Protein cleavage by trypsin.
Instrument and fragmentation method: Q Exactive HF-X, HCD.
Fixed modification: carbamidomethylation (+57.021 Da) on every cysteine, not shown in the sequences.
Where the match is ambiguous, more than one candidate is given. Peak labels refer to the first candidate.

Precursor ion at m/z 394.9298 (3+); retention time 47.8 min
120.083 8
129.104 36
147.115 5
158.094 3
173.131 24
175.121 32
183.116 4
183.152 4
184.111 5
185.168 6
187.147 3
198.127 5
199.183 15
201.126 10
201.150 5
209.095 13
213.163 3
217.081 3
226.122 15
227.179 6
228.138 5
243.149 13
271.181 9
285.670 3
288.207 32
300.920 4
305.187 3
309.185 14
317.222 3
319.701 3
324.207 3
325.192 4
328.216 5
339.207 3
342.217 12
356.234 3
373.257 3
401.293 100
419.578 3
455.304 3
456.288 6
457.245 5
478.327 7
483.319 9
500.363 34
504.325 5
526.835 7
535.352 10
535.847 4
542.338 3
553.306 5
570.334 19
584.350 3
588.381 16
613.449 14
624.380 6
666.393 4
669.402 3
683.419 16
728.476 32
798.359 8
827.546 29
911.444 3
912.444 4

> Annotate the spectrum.
175.121 y1, 288.207 y2, 401.293 y3, 201.150 y3^2, 500.363 y4, 613.449 y5, 728.476 y6, 827.546 y7, 478.327 y8^2, 535.352 y9^2, 228.138 b2, 356.234 b3, 455.304 b4, 570.334 b5, 285.670 b5^2, 683.419 b6, 158.094 y1-NH3, 271.181 y2-NH3, 526.835 y9-NH3^2, 339.207 b3-NH3, 553.306 b5-NH3, 666.393 b6-NH3, 542.338 a5, 185.168 internal LV-CO, 199.183 internal IL-CO, 213.163 internal LV, 227.179 internal IL, 243.149 internal NK, 342.217 internal NKV, 456.288 internal KVDL, 457.245 internal NKVD

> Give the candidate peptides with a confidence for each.
INKVDLVILR, 0.99

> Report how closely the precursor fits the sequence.
The calculated value is m/z 394.9238, and the resulting error is +15.2 ppm.

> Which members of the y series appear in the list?
y1, y2, y3, y4, y5, y6, y7, y8 and y9.

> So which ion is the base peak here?
m/z 401.293 = y3; the last 3 residues (ILR), charge 1+.

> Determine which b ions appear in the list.
b2, b3, b4, b5 and b6.